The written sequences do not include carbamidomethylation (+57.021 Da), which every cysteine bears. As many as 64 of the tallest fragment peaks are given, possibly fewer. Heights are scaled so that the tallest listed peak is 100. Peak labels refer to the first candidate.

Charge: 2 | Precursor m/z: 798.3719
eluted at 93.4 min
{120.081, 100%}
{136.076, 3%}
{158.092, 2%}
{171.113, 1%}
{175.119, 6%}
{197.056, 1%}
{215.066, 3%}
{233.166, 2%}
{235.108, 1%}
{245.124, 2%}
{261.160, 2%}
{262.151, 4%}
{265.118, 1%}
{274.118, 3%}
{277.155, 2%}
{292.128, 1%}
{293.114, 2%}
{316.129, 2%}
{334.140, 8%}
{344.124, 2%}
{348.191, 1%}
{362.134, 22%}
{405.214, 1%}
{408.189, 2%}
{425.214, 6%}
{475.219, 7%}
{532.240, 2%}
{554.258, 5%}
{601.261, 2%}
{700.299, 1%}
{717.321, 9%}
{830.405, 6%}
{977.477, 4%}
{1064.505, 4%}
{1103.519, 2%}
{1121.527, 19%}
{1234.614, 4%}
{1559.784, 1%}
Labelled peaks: 120.081: immonium F | 362.134: b3 | 1121.527: y9 | 717.321: y5 | 334.140: a3 | 475.219: b4 | 830.405: y6 | 175.119: y1 | 425.214: y3 | 554.258: y4 | 1064.505: y8 | 1234.614: y10 | 262.151: y2 | 977.477: y7 | 215.066: b2 | 136.076: immonium Y | 274.118: GSF-H2O internal | 293.114: YE internal | 245.124: y2-NH3 | 233.166: FL-CO internal | 532.240: b5 | 601.261: b6-H2O | 1103.519: y9-H2O | 408.189: y3-NH3 | 158.092: y1-NH3 | 344.124: b3-H2O | 261.160: FL internal | 277.155: LY internal | 700.299: y5-NH3 | 171.113: LG internal | 292.128: GSF internal | 405.214: FLGS internal | 265.118: YE-CO internal | 235.108: SF internal | 348.191: SFL internal | 197.056: b2-H2O
Hits:
#1 (+27.99)-DAFLGSFLYEYSR, probability 0.85
#2 none of these, probability 0.15
PTMs: formylation on the N-terminus | Molecular formula: C75H102N16O23 | Calculated monoisotopic mass: 1594.7304 Da | Precursor mass error: -0.7 ppm | Matched intensity: 99% | Measured neutral mass: 1594.729 Da | Order not fixed by the main ion series: D1-A2

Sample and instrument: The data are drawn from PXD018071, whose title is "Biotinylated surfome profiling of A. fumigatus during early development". The sample material stems from Aspergillus fumigatus CEA10. Sample details: strain: CEA10; extract: SDS buffer extract. The digestion used trypsin. The spectra were recorded on Q Exactive HF.